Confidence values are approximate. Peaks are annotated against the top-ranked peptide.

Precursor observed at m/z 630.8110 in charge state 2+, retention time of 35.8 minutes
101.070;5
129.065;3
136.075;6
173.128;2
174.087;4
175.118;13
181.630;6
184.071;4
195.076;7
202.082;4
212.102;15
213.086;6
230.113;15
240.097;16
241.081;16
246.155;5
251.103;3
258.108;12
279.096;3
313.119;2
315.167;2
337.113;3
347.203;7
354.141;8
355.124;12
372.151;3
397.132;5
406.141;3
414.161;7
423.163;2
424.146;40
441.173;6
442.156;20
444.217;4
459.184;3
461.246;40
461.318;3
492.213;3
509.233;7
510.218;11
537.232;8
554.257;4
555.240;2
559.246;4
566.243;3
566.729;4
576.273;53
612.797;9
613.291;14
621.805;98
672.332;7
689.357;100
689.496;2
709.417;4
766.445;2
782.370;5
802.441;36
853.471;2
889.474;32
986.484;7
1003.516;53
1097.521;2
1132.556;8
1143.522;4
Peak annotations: {"y_6": 689.357, "precursor-H2O++": 621.805, "y_9": 1003.516, "y_5": 576.273, "y_4": 461.246, "y_7": 802.441, "y_8": 889.474, "b_4-NH3": 442.156, "b_2-NH3": 241.081, "b_2-H2O": 240.097, "a_2": 230.113, "y_1": 175.118, "b_3-NH3": 355.124, "b_2": 258.108, "y_10": 1132.556, "b_3-H2O": 354.141, "y_9-NH3": 986.484, "y_3": 347.203, "y_6-NH3": 672.332, "b_4-H2O": 441.173, "y_2": 246.155, "a_1": 101.070, "b_7-H2O": 782.370, "int. NS-CO": 174.087, "b_5-H2O": 554.257, "int. NS-H2O": 184.071, "int. NS": 202.082, "y_4-NH3": 444.217, "y_5-NH3": 559.246, "b_3": 372.151, "b_4": 459.184, "int. NSL": 315.167, "b_5-NH3": 555.240}
Top hit: QENSLLDNTAR [secure, 99%]
Modified residues: none
Monoisotopic mass: 1259.6106 Da
Error: -2.5 ppm
Backbone bonds with an ion: 10 of 10
Cleavage: one end was not made by the enzyme

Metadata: The biological source of the sample is Arabidopsis thaliana. Sample conditions: genotype: DCS1 overexpression (YFP tag); treatment: immunoprecipitation bait DCS1 (YFP tag). Proteins were proteolysed with trypsin. Spectra were acquired by HCD fragmentation; the instrument was Orbitrap Fusion.